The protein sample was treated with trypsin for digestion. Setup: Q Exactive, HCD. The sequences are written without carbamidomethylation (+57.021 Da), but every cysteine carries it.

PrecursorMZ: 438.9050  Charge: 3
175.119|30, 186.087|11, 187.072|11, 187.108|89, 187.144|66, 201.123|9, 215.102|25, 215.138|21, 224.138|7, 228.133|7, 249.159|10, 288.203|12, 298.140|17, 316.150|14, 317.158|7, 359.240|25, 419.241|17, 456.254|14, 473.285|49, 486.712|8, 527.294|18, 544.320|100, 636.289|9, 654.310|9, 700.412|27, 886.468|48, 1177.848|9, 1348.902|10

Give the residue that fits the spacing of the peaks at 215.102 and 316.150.
The gap is 101.048, which matches threonine (T), residue mass 101.048.

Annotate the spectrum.
- y(1) +R, 175.119
- y(2) +L, 288.203
- y(3) +A, 359.240
- y(4) +N, 473.285
- y(5) +A, 544.320
- y(7) +GV, 700.412
- y(9) +GE, 886.468
- b(2) +DV, 215.102
- b(3) +T, 316.150
- y(4)-NH3, 456.254
- y(5)-NH3, 527.294
- b(3)-H2O, 298.140
- b(7)-H2O, 654.310
- a(2), 187.108
- internal-AN, 186.087
- internal-GE, 187.072
- internal-TL-CO, 187.144
- internal-VT, 201.123
- internal-TL, 215.138
- internal-GVA, 228.133

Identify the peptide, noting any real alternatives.
DVTLGEGVANALR
Confidence in the match: confident
Runners-up: none

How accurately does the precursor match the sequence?
Compared with the calculated m/z (438.9053), the error amounts to -0.6 ppm.

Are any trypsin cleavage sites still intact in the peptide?
None present.

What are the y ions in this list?
y1, y2, y3, y4, y5, y7 and y9.

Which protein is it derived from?
Succinyl-CoA ligase beta subunit (sucC1, O67330), residues 333 to 345.